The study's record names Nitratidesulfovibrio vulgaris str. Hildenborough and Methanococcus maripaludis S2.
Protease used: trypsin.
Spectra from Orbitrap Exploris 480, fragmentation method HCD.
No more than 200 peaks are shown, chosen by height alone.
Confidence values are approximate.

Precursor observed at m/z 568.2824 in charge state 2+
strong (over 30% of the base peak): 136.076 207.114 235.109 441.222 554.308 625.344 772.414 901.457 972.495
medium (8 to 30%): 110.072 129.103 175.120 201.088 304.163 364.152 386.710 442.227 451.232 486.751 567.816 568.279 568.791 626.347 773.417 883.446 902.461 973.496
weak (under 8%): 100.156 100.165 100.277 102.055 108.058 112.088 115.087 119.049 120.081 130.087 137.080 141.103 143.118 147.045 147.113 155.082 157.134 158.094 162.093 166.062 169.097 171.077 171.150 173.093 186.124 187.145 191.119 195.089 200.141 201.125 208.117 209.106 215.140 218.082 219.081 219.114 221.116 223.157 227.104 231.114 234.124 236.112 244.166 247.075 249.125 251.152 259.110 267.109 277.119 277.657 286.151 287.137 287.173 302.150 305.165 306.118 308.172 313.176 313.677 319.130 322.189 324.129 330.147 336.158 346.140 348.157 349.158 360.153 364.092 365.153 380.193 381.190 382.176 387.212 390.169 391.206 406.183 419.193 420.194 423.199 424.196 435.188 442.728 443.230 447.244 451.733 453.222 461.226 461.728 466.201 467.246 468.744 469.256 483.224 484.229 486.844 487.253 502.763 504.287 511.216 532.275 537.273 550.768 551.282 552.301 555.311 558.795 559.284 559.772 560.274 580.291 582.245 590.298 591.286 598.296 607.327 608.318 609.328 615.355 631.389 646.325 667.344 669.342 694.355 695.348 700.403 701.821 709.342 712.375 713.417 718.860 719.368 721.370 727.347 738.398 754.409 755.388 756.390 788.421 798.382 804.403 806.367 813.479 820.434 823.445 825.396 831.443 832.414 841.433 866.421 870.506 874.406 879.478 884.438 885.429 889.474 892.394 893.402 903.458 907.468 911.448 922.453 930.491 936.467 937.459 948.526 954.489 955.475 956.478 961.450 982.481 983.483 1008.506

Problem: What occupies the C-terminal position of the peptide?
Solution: It is arginine (R).

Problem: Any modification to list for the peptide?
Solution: Modifications to report: none.

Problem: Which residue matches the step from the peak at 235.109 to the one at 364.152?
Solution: The match is glutamate (E): gap 129.043, residue mass 129.043.

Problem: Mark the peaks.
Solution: 175.120 [y1+ +R], 304.163 [y2+ +E], 441.222 [y3+ +H], 554.308 [y4+ +L], 277.657 [y4++], 625.344 [y5+ +A], 313.176 [y5++], 772.414 [y6+ +F], 386.710 [y6++], 901.457 [y7+ +E], 451.232 [y7++], 972.495 [y8+ +A], 486.751 [y8++], 235.109 [b2+ +YA], 364.152 [b3+ +E], 511.216 [b4+ +F], 695.348 [b6+ +AL], 961.450 [b8+ +HE], 158.094 [y1-NH3+], 286.151 [y2-H2O+], 287.137 [y2-NH3+], 424.196 [y3-NH3+], 608.318 [y5-NH3+], 754.409 [y6-H2O+], 755.388 [y6-NH3+], 883.446 [y7-H2O+], 884.438 [y7-NH3+], 954.489 [y8-H2O+], 955.475 [y8-NH3+], 346.140 [b3-H2O+], 207.114 [a2+], 336.158 [a3+], 483.224 [a4+], 667.344 [a6+], 559.772 [precursor-NH3++], 568.279 [precursor++], 173.093 [int. AE-CO], 191.119 [int. FA-CO], 201.088 [int. AE], 219.114 [int. FA], 223.157 [int. LH-CO], 249.125 [int. EF-CO], 251.152 [int. LH], 259.110 [int. EF-H2O], 267.109 [int. HE], 277.119 [int. EF], 322.189 [int. ALH], 330.147 [int. AEF-H2O], 348.157 [int. AEF], 380.193 [int. LHE], 419.193 [int. AEFA], 469.256 [int. FALH], 102.055 [imm E], 110.072 [imm H], 112.088 [imm R-NH3], 120.081 [imm F], 136.076 [imm Y], 137.080 [imm Y isotope], 208.117 [a2+ isotope], 236.112 [b2+ isotope], 305.165 [y2+ isotope], 313.677 [y5++ isotope], 349.158 [int. AEF isotope], 365.153 [b3+ isotope], 387.212 [y6++ isotope], 420.194 [int. AEFA isotope], 451.733 [y7++ isotope], 484.229 [a4+ isotope], 487.253 [y8++ isotope], 555.311 [y4+ isotope], 560.274 [precursor-NH3++ isotope], 626.347 [y5+ isotope], 756.390 [y6-NH3+ isotope], 773.417 [y6+ isotope], 902.461 [y7+ isotope], 903.458 [y7+ 2nd isotope], 956.478 [y8-NH3+ isotope], 973.496 [y8+ isotope]

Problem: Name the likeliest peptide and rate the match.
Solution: YAEFALHER
Confidence: confident